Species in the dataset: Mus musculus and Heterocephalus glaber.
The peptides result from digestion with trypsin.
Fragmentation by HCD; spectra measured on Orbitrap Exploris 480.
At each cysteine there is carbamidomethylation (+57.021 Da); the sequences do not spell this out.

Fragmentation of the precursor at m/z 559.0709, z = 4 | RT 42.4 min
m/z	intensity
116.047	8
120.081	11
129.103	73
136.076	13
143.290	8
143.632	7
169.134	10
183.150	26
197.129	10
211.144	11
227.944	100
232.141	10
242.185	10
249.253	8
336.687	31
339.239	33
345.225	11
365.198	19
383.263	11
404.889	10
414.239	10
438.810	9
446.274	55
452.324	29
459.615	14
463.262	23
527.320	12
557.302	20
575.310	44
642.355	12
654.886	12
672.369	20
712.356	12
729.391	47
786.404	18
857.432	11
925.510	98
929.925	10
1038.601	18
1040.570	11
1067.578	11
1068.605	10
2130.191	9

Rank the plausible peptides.
GQ[+0.9840]KVLDSGAPIKIPVGPETLGR
Assignment confidence: highly likely, 95%

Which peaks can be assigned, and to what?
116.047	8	?
120.081	11	?
129.103	73	?
136.076	13	?
143.290	8	?
143.632	7	?
169.134	10	internal-PV-CO
183.150	26	internal-PI-CO
197.129	10	internal-PV
211.144	11	internal-PI
227.944	100	?
232.141	10	y2
242.185	10	internal-IK
249.253	8	?
336.687	31	y6++
339.239	33	internal-PIK
345.225	11	y3
365.198	19	b7++
383.263	11	?
404.889	10	?
414.239	10	b4
438.810	9	?
446.274	55	y4
452.324	29	internal-PIKI
459.615	14	y13+++
463.262	23	y9++
527.320	12	b5
557.302	20	y5-H2O
575.310	44	y5
642.355	12	b6
654.886	12	b13++
672.369	20	y6
712.356	12	b7-NH3
729.391	47	b7
786.404	18	b8
857.432	11	b9
925.510	98	y9
929.925	10	?
1038.601	18	y10
1040.570	11	?
1067.578	11	b11
1068.605	10	?
2130.191	9	?

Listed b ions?
b4, b5, b6, b7, b8, b9, b11 and b13.